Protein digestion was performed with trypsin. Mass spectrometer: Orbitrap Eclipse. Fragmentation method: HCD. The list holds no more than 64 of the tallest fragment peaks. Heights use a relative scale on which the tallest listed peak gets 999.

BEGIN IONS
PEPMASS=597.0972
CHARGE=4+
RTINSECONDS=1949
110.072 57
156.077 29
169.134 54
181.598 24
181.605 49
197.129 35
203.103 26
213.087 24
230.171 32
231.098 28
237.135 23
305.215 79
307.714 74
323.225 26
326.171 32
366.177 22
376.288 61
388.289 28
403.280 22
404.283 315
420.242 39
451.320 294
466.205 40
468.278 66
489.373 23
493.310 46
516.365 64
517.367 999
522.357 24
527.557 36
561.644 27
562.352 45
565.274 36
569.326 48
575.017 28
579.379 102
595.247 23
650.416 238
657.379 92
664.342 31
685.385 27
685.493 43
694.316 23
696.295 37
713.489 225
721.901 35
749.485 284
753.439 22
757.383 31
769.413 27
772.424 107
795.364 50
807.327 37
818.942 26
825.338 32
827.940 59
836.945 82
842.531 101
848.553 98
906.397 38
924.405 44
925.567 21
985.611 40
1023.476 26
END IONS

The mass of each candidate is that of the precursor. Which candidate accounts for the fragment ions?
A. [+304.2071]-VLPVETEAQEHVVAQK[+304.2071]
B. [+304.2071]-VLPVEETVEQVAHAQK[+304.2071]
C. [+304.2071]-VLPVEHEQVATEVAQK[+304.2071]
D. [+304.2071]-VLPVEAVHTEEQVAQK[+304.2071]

Answer: A, [+304.2071]-VLPVETEAQEHVVAQK[+304.2071]. Looking at matched b and y ions, we get 17 for A, 10 for B, 11 for C and 11 for D.

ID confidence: 0.99
Fragment matches:
451.320,y1
579.379,y2
650.416,y3
749.485,y4
848.553,y5
985.611,y6
493.310,y6²⁺
657.379,y9²⁺
721.901,y10²⁺
772.424,y11²⁺
836.945,y12²⁺
404.283,b1
517.367,b2
713.489,b4
842.531,b5
769.413,b11²⁺
818.942,b12²⁺
562.352,y2-NH3
827.940,y12-H2O²⁺
925.567,b6-H2O
376.288,a1
489.373,a2
685.493,a4
169.134,internal PV-CO
197.129,internal PV
203.103,internal ET-CO
213.087,internal ET-H2O
231.098,internal ET
237.135,internal HV
326.171,internal PVE
366.177,internal EHV
466.205,internal AQEH
110.072,Imm-H
305.215,tag ion